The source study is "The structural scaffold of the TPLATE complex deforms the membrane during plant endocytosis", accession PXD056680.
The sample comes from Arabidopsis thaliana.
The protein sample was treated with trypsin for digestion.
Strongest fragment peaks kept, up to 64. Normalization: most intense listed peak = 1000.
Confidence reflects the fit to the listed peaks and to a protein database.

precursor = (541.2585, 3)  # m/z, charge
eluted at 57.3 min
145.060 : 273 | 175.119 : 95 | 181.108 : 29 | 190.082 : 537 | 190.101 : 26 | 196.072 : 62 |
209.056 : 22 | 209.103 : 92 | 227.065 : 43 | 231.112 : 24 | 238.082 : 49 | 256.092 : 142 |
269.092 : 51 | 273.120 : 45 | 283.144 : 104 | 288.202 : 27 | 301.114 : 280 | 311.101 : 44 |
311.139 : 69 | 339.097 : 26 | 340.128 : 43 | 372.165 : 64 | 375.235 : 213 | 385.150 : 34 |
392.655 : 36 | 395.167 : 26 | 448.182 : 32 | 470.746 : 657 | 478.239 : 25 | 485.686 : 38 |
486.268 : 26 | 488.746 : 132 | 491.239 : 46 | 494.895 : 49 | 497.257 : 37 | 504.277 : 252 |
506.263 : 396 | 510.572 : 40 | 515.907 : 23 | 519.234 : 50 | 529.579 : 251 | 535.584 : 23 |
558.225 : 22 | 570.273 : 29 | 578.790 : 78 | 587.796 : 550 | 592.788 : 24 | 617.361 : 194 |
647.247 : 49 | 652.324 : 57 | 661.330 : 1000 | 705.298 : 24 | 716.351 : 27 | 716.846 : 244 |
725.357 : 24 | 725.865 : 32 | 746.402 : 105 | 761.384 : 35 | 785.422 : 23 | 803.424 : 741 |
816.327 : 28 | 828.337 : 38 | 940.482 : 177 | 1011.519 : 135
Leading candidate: [Carbamidomethyl]-DQFYAHGEIESIR
ID confidence: 0.60
Also possible: D[Carbamidomethyl]QFYAHGEIESIR, 0.25
The fragments leave the site open.
Precursor neutral mass: 1620.754 Da
Fragment annotation (first sequence):
y1 +R	175.119
y2 +I	288.202
y3 +S	375.235
y4 +E	504.277
y5 +I	617.361
y6 +E	746.402
y7 +G	803.424
y8 +H	940.482
y8++	470.746
y9 +A	1011.519
y9++	506.263
y10++ +Y	587.796
y11++ +F	661.330
y12++ +Q	725.357
b2 +[Carbamidomethyl]-DQ	301.114
b3 +F	448.182
y4-H2O	486.268
y9-H2O++	497.257
y10-H2O++	578.790
y11-H2O++	652.324
y12-H2O++	716.351
y12-NH3++	716.846
a1	145.060
a2	273.120
prec-NH3+++	535.584
internal AH-CO	181.108
internal AH	209.103
internal FY-CO	283.144
internal FY	311.139
internal YAH	372.165
internal AHGE	395.167
internal FYAH	519.234
y12++ 13C	725.865